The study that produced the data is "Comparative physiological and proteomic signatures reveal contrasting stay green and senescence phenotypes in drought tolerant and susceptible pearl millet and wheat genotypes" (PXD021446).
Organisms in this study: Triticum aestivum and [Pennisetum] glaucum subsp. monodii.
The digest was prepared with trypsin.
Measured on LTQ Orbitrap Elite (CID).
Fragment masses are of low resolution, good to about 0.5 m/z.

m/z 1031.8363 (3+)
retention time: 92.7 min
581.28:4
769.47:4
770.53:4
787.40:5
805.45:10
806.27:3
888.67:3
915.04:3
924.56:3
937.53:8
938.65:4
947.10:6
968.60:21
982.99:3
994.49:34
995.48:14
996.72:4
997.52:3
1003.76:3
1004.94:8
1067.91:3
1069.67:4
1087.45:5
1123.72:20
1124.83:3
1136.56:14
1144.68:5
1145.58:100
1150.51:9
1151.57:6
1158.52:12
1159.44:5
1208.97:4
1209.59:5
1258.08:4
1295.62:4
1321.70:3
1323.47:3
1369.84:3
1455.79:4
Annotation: 581.28 -> y5, 787.40 -> b7-H2O, 805.45 -> b7, 806.27 -> b7 13C, 937.53 -> y8, 938.65 -> y8 13C, 968.60 -> y18++, 994.49 -> y9, 995.48 -> y9 13C, 1150.51 -> y11, 1151.57 -> y11 13C, 1158.52 -> b12, 1159.44 -> b12 13C, 1321.70 -> y12, 1455.79 -> b15
Putative peptide: VSTFELQPGGAAPLSSTEK[Carbamyl]GVGPQMSFDGR, 40%
Measured neutral mass: 3092.487 Da